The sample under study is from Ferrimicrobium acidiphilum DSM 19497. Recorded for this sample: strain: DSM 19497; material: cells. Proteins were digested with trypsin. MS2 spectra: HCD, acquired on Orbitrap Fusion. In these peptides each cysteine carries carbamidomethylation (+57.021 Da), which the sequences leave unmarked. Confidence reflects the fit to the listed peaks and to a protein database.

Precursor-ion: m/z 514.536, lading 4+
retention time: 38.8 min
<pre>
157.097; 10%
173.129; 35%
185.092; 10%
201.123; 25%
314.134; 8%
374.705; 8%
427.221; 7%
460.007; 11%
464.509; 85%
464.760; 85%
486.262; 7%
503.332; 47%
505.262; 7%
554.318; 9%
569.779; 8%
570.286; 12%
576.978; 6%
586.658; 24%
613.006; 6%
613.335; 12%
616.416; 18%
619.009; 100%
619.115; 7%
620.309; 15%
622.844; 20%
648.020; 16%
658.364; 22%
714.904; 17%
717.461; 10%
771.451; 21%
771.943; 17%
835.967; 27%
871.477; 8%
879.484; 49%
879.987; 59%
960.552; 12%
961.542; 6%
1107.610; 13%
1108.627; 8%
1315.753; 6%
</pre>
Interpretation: LSPSELIAHFNETISLRK - very strong, 99%
Modifications: none
Molecular formula: C92H151N25O28
Calculated monoisotopic mass: 2054.1160 Da
Matched intensity: 84%
Bond coverage: 13 of 17
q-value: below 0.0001
Neutral mass: 2054.115 Da
Order not shown by the fragments: N11-E12, S15-K18
Labelled peaks: 157.097 int. SP-CO; 173.129 a2; 185.092 int. SP; 201.123 b2; 314.134 int. PSE; 427.221 int. PSEL; 464.509 y16 4+; 464.760 y16 4+ iso1; 503.332 y4; 554.318 y9 2+; 586.658 y15 3+; 616.416 y5; 619.009 y16 3+; 622.844 y10 2+; 648.020 y17 3+; 658.364 y11 2+; 714.904 y12 2+; 717.461 y6; 771.451 y13 2+; 835.967 y14 2+; 879.484 y15 2+; 879.987 y15 2+ iso1; 960.552 y8; 1107.610 y9